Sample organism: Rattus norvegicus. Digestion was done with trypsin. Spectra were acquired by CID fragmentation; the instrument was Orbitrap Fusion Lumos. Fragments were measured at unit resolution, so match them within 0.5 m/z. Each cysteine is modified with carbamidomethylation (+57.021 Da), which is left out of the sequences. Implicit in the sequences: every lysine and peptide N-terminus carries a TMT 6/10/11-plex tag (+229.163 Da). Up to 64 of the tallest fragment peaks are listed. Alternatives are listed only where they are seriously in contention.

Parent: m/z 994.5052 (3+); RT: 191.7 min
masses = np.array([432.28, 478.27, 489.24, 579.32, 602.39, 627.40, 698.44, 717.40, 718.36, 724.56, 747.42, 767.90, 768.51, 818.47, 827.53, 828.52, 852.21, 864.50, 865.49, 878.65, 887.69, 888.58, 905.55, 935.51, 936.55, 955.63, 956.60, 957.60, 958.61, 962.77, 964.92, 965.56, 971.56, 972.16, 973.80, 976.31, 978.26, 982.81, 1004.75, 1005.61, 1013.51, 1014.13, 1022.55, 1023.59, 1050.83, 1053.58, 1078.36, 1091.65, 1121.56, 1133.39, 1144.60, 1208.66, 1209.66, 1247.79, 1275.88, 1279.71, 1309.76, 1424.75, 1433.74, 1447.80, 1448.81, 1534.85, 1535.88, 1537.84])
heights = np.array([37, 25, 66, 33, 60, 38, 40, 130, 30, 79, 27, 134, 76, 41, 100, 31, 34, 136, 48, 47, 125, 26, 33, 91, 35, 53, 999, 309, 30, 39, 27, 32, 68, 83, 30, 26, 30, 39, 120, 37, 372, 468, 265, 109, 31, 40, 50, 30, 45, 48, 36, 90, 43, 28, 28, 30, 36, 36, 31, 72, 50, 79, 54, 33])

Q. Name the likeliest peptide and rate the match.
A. ALAAAAEEPPPADTPAASVSAFDLGEQR
Match confidence: 99%

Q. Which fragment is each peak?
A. 432.28 (y3), 489.24 (y4), 602.39 (y5), 627.40 (b5), 698.44 (b6), 717.40 (y6), 718.36 (y6 13C), 724.56 (y14²⁺), 767.90 (b14²⁺), 827.53 (b7), 828.52 (b7 13C), 864.50 (y7), 865.49 (y7 13C), 887.69 (b17²⁺), 935.51 (y8), 936.55 (y8 13C), 956.60 (b8), 957.60 (b8 13C), 971.56 (b19-H2O²⁺), 1004.75 (y20-H2O²⁺), 1013.51 (y20²⁺), 1022.55 (y9), 1023.59 (y9 13C), 1053.58 (b9), 1121.56 (y10), 1208.66 (y11), 1209.66 (y11 13C), 1247.79 (b11), 1279.71 (y12), 1433.74 (b13), 1447.80 (y14), 1448.81 (y14 13C), 1534.85 (b14), 1535.88 (b14 13C)

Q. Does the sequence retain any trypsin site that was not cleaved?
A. Zero missed sites.

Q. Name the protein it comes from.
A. Centromere protein V (Cenpv, D4A9A3), residues 63 to 90.

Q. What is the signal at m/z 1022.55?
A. The peak at m/z 1022.55 comes from y9, that is, the last 9 residues (SAFDLGEQR), charge 1+.